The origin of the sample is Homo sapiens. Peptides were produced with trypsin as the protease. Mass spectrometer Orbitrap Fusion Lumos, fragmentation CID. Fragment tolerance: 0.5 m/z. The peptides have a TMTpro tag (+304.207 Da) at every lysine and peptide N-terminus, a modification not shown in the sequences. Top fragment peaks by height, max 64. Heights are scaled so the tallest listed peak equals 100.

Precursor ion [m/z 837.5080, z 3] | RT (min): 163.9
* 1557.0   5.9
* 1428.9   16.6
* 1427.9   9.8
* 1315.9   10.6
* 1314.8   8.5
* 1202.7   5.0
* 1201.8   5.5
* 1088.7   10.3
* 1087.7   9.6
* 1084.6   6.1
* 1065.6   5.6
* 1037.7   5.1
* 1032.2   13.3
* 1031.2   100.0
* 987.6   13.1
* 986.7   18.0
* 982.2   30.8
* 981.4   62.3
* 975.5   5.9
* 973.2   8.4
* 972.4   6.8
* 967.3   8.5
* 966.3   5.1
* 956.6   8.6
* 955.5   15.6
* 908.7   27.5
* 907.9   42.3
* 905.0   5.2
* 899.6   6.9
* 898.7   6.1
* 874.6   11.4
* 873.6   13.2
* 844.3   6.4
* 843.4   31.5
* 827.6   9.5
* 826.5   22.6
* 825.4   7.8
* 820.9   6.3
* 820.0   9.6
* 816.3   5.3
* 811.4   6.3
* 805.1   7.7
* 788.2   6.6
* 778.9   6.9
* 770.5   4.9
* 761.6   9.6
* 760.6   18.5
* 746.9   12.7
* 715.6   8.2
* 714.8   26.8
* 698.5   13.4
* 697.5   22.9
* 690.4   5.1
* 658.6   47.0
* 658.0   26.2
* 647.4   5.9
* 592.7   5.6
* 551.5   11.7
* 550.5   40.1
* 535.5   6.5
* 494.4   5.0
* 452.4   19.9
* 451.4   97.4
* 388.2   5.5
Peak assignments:
| m/z | ion |
|---|---|
| 451.4 | y1 |
| 452.4 | y1 13C |
| 550.5 | y2 |
| 551.5 | y2 13C |
| 647.4 | b3 |
| 658.0 | b9^2+ |
| 697.5 | y3 |
| 698.5 | y3 13C |
| 714.8 | b10^2+ |
| 760.6 | b4 |
| 761.6 | b4 13C |
| 826.5 | y4 |
| 827.6 | y4 13C |
| 843.4 | b12^2+ |
| 873.6 | b5 |
| 898.7 | b13-H2O^2+ |
| 907.9 | b13^2+ |
| 955.5 | y5 |
| 956.6 | y5 13C |
| 981.4 | b14^2+ |
| 986.7 | b6 |
| 987.6 | b6 13C |
| 1065.6 | y6-H2O |
| 1087.7 | b7 |
| 1201.8 | b8 |
| 1202.7 | b8 13C |
| 1314.8 | b9 |
| 1427.9 | b10 |
Hits:
1. QTLILLTNLLQEEFVK | confident, 99%
Molecular formula: C104[13C]14H198N22[15N]4O32 | Monoisotopic mass: 2509.5017 Da | Precursor error: +0.2 ppm | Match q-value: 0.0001 | Protein's organism: Homo sapiens | Stretches of unproven order: Q1-L3